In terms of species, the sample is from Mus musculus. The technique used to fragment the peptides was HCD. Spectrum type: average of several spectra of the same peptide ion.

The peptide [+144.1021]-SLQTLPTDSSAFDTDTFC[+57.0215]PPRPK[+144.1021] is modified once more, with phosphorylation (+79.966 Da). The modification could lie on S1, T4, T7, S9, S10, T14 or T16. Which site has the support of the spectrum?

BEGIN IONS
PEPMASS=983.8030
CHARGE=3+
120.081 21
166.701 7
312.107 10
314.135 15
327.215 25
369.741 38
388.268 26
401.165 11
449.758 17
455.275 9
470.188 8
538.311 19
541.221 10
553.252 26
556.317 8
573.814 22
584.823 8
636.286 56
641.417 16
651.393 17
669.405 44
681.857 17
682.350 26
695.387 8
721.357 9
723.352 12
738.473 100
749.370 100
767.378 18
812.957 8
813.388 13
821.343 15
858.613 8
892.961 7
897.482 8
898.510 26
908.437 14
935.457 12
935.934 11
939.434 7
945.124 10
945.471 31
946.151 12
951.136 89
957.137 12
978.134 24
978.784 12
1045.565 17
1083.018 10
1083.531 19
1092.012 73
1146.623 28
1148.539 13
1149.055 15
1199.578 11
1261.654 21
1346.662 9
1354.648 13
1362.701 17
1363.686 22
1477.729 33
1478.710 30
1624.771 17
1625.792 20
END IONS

It is S1, and not T4, that fits b1 at 312.107 and b3 at 553.252. With the modification on S1 there is a fit to b3 at 553.252, b5 at 767.378 and y18++ at 1092.012; with it on T7 there is not. Localization to S1 is in line with b3 at 553.252, b5 at 767.378 and y18++ at 1092.012; localization to S9 is not. The modified residue is S1: [+144.1021]-S[+79.9663]LQTLPTDSSAFDTDTFC[+57.0215]PPRPK[+144.1021].

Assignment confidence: very high
Peak identities: 738.47 (y5); 749.37 (b5-H2O); 951.14 (parent-H3PO4+++); 1092.01 (y18++); 636.29 (b4-H2O); 669.41 (b5-H3PO4); 369.74 (y5++); 1477.73 (y11); 1478.71 (y11 isotope); 1146.62 (y8); 553.25 (b3); 388.27 (y2); 682.35 (y10++ isotope); 898.51 (y6); 327.22 (b2-H3PO4); 978.13 (parent-NH3+++); 573.81 (y8++); 1363.69 (y10 isotope); 120.08 (immonium F); 1261.65 (y9); 1625.79 (y12 isotope); 1083.53 (y18-H2O++ isotope); 767.38 (b5); 681.86 (y10++); 449.76 (y6++); 1045.57 (y7); 1624.77 (y12); 1362.70 (y10); 641.42 (y4); 314.14 (int PTD); 1149.06 (y19++ isotope); 1148.54 (y19++); 935.46 (y15++); 401.17 (int PTDS); 312.11 (b1); 1083.02 (y18-H2O++); 455.28 (b3-H3PO4); 556.32 (b4-H3PO4)